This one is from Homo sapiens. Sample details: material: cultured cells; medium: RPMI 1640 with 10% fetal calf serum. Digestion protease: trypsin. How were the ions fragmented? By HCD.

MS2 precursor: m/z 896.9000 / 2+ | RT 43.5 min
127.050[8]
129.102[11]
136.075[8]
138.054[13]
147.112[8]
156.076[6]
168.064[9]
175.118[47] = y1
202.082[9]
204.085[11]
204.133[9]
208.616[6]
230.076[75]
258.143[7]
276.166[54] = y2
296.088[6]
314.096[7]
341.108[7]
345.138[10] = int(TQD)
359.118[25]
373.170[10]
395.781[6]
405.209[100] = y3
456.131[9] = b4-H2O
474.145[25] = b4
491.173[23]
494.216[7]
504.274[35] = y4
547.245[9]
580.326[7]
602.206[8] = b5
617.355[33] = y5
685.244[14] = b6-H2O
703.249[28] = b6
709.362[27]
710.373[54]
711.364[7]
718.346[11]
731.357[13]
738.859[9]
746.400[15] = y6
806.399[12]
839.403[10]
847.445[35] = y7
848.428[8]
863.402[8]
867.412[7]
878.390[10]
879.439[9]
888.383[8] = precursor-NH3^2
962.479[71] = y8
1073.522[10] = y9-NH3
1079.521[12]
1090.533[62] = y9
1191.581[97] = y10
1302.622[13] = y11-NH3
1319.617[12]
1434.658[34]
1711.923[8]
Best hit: (+43.01)-DGEEQTQDTELVETR (0.99)
Modified residues: carbamylation on the N-terminus; Chemical formula: C70H113N21O34; Monoisotopic mass: 1791.7759 Da; Precursor mass error: +5.3 ppm; Explained intensity: 56%; Cleavages seen: 11 of 14; Protein: HLA class I histocompatibility antigen, alpha chain F (HLA-F, P30511); Species: Homo sapiens; Neutral mass: 1791.785 Da; Order not shown by the fragments: D1-E4